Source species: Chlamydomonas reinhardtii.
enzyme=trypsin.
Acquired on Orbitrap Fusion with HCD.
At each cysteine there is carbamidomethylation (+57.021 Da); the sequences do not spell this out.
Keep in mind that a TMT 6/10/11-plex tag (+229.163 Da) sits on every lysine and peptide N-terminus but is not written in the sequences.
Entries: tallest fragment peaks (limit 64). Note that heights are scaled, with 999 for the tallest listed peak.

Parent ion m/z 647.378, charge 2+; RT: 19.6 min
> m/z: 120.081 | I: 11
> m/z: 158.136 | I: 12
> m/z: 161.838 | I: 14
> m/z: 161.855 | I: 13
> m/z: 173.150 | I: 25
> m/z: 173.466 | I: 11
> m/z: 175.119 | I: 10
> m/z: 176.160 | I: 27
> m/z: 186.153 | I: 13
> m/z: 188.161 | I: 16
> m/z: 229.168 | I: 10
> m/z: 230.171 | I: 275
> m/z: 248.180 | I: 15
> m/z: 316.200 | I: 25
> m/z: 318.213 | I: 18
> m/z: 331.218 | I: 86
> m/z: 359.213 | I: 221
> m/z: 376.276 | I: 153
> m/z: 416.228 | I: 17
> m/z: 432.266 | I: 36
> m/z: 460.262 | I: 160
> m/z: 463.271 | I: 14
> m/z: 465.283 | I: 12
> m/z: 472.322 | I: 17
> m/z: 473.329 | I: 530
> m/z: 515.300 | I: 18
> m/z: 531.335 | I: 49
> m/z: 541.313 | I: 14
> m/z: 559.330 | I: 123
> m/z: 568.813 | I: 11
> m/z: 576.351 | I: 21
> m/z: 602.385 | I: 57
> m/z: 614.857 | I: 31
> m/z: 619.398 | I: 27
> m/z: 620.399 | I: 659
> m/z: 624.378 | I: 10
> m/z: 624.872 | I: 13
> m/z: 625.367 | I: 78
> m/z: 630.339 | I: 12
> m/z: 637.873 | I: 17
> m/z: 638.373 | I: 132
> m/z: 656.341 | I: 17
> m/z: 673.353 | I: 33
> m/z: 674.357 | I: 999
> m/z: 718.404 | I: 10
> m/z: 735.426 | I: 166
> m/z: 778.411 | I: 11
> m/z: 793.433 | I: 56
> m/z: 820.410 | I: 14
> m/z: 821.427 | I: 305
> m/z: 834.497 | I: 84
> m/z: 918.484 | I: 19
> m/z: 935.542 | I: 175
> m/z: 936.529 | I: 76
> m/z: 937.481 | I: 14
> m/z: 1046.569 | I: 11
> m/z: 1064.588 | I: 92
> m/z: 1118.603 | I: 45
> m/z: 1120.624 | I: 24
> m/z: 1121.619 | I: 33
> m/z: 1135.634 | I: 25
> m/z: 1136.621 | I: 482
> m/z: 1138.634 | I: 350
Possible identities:
1. ETVDFPK, probability 0.99
Molecular formula: C54[13C]8H98N10[15N]2O17
Theoretical neutral mass: 1292.7382 Da
Observed mass: 1292.741 Da
Order not fixed by the main ion series: none
Marked peaks:
120.081: imm(F)
230.171: whole tag
331.218: a1
359.213: b1
376.276: y1
432.266: a2
460.262: b2
473.329: y2
531.335: a3
559.330: b3
602.385: y3-18
620.399: y3
638.373: prec-18^2+
656.341: b4-18
674.357: b4
718.404: y4-17
735.426: y4
793.433: a5
821.427: b5
834.497: y5
918.484: b6
935.542: y6